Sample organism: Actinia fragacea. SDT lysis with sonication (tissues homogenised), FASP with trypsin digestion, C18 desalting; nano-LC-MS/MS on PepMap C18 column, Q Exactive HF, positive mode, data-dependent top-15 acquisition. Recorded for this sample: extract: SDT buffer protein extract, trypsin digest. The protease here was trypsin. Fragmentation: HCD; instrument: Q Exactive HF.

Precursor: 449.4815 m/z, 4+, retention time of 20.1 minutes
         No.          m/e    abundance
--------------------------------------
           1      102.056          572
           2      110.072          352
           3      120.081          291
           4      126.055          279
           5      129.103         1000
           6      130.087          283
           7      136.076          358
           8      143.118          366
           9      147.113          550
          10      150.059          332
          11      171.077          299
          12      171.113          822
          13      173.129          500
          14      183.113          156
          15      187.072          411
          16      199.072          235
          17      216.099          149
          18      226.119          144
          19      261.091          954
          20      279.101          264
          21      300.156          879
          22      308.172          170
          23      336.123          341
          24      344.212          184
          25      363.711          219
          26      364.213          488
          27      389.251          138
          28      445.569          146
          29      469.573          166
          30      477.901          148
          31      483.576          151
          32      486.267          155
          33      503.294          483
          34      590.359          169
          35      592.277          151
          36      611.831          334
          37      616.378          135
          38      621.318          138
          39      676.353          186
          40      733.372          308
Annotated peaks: 147.113 y1, 389.251 y3, 503.294 y4, 616.378 y5, 344.212 y6^2, 611.831 y10^2, 676.353 y11^2, 733.372 y12^2, 129.103 y1-H2O, 130.087 y1-NH3, 486.267 y4-NH3, 199.072 b2-H2O, 102.056 a1, 300.156 internal DAL, 136.076 imm. Y
Interpretation: ESINEYRTDALNNKK
Match confidence: very strong, 99%
Close rivals: none
Monoisotopic mass: 1793.8908 Da
Explained intensity: 43%
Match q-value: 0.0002
Precursor neutral mass: 1793.897 Da